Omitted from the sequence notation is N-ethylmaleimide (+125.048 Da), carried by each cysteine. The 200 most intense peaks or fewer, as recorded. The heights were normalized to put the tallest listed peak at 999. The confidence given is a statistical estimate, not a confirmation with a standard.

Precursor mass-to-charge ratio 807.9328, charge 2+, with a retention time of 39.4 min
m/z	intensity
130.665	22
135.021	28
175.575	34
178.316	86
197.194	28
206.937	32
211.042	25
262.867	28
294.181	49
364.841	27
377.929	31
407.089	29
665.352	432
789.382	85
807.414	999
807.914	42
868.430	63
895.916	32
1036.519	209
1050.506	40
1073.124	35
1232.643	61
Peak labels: 868.430 y8, 1036.519 y10, 1232.643 y12, 665.352 y13++, 294.181 internal PPV
Best match: LATPPVPAPSSTSHPR (confidence 90%)
Modified residues: none
Chemical formula: C71H115N21O22
Calculated mass: 1613.8526 Da
Mass error: -0.9 ppm
Intensity explained: 34%
Precursor neutral mass: 1613.851 Da

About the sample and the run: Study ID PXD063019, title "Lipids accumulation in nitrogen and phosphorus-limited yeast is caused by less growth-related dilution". The study's record names Yarrowia lipolytica and Rhodotorula toruloides. Conditions of this sample: strain: IFO0880; material: cells; method: label-free data-dependent acquisition, Orbitrap Fusion Lumos. For digestion, trypsin was used. Method used for fragmentation: HCD.